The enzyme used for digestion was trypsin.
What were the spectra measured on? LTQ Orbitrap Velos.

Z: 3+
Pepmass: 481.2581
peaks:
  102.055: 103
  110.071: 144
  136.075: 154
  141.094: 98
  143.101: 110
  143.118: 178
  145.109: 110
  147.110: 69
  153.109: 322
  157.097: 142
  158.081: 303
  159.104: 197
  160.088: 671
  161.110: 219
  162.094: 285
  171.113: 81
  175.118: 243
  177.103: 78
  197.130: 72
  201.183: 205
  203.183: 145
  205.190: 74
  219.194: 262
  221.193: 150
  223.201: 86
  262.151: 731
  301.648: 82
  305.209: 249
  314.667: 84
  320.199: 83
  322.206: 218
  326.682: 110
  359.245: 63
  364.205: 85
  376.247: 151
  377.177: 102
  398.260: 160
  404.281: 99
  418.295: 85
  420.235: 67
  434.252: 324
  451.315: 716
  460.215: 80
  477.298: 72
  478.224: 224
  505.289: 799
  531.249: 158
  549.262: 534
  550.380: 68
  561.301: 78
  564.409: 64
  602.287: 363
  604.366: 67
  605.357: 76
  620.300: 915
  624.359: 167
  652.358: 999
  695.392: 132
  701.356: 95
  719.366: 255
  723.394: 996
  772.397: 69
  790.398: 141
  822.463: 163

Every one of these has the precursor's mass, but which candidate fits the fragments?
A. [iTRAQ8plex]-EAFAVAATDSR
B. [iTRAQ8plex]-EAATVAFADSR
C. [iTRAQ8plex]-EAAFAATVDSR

Select A ([iTRAQ8plex]-EAFAVAATDSR).

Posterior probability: 99%
Interpreted peaks: 102.06 imm(E), 143.12 internal AV-CO, 171.11 internal AV, 175.12 y1, 262.15 y2, 301.65 y6-H2O++, 305.21 intact tag, 377.18 y3, 434.25 b1, 460.22 y4-H2O, 477.30 a2, 478.22 y4, 505.29 b2, 531.25 y5-H2O, 549.26 y5, 602.29 y6-H2O, 620.30 y6, 624.36 a3, 652.36 b3, 701.36 y7-H2O, 719.37 y7, 723.39 b4, 772.40 y8-H2O, 790.40 y8, 822.46 b5